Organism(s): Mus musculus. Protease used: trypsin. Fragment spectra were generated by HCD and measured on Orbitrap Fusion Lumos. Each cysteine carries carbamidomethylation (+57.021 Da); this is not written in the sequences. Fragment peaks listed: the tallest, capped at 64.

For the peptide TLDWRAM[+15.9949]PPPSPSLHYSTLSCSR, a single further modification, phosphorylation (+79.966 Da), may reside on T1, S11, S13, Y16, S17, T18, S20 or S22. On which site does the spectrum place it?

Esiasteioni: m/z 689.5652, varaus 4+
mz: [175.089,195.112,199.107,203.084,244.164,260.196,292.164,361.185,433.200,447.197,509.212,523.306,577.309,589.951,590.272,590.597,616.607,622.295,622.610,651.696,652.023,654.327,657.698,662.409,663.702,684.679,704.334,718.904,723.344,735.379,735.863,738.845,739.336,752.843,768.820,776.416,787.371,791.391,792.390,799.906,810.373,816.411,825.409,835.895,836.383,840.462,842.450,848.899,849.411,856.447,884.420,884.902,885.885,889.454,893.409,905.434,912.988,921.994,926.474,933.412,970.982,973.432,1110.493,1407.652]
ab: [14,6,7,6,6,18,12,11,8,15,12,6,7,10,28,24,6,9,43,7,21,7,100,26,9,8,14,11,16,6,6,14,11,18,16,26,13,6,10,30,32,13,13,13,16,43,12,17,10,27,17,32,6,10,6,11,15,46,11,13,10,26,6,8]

Checked against y12++ at 704.334 and y12 at 1407.652: S11 fits, no fit for S13. The fragment evidence, y12++ at 704.334, y9 at 1110.493 and y12 at 1407.652, agrees with S11 but not with Y16. Looking at y12++ at 704.334, y7 at 810.373 and y8 at 973.432, the match is with S11, not with S17. The residue carrying it is S11: TLDWRAM[+15.9949]PPPS[+79.9663]PSLHYSTLSCSR.

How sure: very likely
Fragment ions:
292.164  PPP internal
509.212  y4
622.295  y5
622.610  y16+++
654.327  b5-H2O
704.334  y12++
723.344  y6
738.845  y13-H3PO4++
787.371  y14-H3PO4++
810.373  y7
835.895  y15-H3PO4++
884.420  y16-H3PO4++
933.412  y16++
973.432  y8
1110.493  y9
1407.652  y12